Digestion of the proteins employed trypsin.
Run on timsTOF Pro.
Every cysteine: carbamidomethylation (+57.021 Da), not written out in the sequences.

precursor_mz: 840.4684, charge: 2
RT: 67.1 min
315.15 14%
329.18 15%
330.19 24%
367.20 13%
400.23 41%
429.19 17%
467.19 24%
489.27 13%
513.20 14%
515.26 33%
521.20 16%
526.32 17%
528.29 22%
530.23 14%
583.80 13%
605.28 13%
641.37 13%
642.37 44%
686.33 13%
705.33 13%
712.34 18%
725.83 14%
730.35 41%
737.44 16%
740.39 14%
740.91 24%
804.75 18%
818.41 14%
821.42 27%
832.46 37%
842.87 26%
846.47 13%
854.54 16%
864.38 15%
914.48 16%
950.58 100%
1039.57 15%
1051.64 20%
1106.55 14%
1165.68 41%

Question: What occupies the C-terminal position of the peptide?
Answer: Arginine, symbol R.

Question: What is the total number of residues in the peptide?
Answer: It contains 14 residues.

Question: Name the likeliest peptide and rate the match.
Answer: VTQWNTPVLLQQPR
Match probability: 99%

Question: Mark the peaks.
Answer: y3 = 400.23, y4 = 528.29, y5 = 641.37, y8 = 950.58, y9 = 1051.64, y9++ = 526.32, y10 = 1165.68, y12++ = 740.39, b3 = 329.18, b4 = 515.26, b6 = 730.35, b9 = 1039.57, y6-NH3 = 737.44, b6-H2O = 712.34, int. QW = 315.15, int. QWN = 429.19

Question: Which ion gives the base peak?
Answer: The peak at m/z 950.58 is y8: the last 8 residues (PVLLQQPR), charge 1+.

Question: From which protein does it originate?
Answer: Predicted glycosyl hydrolase, GH43/DUF377 family (SAMN05444388_103154, A0A1M5KP20), residues 361 to 374.

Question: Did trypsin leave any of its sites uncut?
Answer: No missed cleavages.